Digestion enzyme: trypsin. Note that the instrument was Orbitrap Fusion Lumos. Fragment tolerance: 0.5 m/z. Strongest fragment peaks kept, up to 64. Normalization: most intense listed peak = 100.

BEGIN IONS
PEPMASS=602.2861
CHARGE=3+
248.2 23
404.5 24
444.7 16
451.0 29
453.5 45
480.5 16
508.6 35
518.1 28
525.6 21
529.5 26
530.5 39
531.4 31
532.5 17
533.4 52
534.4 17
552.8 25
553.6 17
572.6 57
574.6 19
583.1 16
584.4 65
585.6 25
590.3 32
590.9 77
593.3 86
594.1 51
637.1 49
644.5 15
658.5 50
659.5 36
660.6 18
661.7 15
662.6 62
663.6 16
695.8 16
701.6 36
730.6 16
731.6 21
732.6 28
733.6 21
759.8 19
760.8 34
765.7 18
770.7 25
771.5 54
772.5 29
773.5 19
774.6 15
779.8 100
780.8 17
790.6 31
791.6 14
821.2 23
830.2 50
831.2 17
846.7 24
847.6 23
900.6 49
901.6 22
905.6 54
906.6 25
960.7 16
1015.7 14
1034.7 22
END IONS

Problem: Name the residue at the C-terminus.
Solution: Lysine, i.e. K.

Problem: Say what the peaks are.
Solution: 248.2 y2 +TK; 404.5 y4 +GV; 533.4 y5 +E; 662.6 y6 +E; 790.6 y7 +Q; 905.6 y8 +D; 453.5 y8^2; 1034.7 y9 +E; 518.1 y9^2; 574.6 y10^2 +L; 529.5 b5; 658.5 b6 +E; 771.5 b7 +L; 900.6 b8 +E; 451.0 b8^2; 1015.7 b9 +D; 508.6 b9^2; 572.6 b10^2 +Q; 637.1 b11^2 +E; 701.6 b12^2 +E; 779.8 b14^2 +GV; 830.2 b15^2 +T; 644.5 y6-H2O; 770.7 b14-H2O^2; 821.2 b15-H2O^2; 534.4 y5 isotope; 663.6 y6 isotope; 772.5 b7 isotope; 791.6 y7 isotope; 901.6 b8 isotope; 906.6 y8 isotope

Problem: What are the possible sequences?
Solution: KDGVEELEDQEEGVTK (prob. 0.99)

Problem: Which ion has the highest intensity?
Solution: m/z 779.8 is due to b14^2, that is, the first 14 residues (KDGVEELEDQEEGV), charge 2+.

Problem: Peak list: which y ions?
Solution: y2, y4, y5, y6, y7, y8, y9 and y10.